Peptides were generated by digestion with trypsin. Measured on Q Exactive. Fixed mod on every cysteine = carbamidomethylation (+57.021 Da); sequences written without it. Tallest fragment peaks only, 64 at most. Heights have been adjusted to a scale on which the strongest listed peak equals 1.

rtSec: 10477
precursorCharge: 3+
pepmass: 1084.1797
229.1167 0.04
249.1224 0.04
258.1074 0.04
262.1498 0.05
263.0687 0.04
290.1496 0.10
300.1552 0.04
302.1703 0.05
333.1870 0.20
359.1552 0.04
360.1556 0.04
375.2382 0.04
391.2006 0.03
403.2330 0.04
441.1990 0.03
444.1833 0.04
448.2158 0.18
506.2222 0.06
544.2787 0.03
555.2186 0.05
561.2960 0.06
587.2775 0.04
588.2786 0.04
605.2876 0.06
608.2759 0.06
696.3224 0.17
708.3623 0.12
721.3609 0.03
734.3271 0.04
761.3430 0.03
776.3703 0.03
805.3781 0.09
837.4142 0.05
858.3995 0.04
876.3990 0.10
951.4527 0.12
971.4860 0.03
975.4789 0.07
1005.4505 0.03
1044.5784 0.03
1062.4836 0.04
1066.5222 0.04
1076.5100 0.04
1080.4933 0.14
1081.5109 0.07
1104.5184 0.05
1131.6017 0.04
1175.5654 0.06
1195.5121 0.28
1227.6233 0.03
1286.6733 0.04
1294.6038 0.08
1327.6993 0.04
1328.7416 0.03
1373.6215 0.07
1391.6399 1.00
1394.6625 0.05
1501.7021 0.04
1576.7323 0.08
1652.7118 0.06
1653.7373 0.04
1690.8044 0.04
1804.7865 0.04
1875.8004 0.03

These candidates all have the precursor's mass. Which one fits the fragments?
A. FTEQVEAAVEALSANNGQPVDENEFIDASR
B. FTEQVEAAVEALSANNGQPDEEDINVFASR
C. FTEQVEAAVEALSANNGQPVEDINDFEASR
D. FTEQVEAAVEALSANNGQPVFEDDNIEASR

Answer: A (FTEQVEAAVEALSANNGQPVDENEFIDASR).

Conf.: high
Fragment assignments: 229.1167 is VE internal, 249.1224 is b2, 258.1074 is EQ internal, 262.1498 is y2, 300.1552 is VEA internal, 333.1870 is y3, 359.1552 is TEQ internal, 360.1556 is b3-H2O, 441.1990 is PVDE internal, 448.2158 is y4, 506.2222 is b4, 544.2787 is y5-NH3, 561.2960 is y5, 587.2775 is b5-H2O, 605.2876 is b5, 696.3224 is y12^2, 708.3623 is y6, 734.3271 is b6, 805.3781 is b7, 837.4142 is y7, 858.3995 is b8-H2O, 876.3990 is b8, 951.4527 is y8, 975.4789 is b9, 1062.4836 is y9-H2O, 1080.4933 is y9, 1104.5184 is b10, 1175.5654 is b11, 1195.5121 is y10, 1294.6038 is y11, 1373.6215 is y12-H2O, 1391.6399 is y12, 1501.7021 is y28^2, 1576.7323 is y14, 1804.7865 is y16